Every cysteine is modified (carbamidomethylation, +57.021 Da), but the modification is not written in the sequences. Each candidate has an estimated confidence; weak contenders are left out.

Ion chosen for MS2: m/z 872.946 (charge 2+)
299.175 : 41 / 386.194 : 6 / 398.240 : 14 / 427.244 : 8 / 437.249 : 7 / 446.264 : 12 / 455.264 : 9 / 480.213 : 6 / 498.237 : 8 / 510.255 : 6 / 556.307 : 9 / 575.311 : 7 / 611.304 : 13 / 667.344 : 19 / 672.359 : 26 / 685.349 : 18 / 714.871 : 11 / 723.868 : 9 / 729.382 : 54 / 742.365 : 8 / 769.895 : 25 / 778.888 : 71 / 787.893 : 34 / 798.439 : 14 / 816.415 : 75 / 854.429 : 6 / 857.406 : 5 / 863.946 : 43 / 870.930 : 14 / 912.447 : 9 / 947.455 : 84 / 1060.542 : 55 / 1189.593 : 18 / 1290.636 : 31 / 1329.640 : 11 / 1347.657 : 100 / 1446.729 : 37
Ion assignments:
446.264  y4
575.311  y5
672.359  y6
729.382  y7
816.415  y8
947.455  y9
1060.542  y10
1189.593  y11
1290.636  y12
1347.657  y13
1446.729  y14
723.868  y14 2+
787.893  y15 2+
299.175  b3
398.240  b4
455.264  b5
556.307  b6
685.349  b7
798.439  b8
1329.640  y13-H2O
714.871  y14-H2O 2+
778.888  y15-H2O 2+
437.249  b5-H2O
667.344  b7-H2O
912.447  b9-NH3
863.946  p-H2O 2+
Candidate: GLQVGTEIMSGPEADIK
Probability: 50%
Alternatives: GIQVGTEIMSGPEADIK 50%
Leucine and isoleucine cannot be told apart here.
Precursor neutral mass: 1743.877 Da

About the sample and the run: The enzyme used for digestion was trypsin.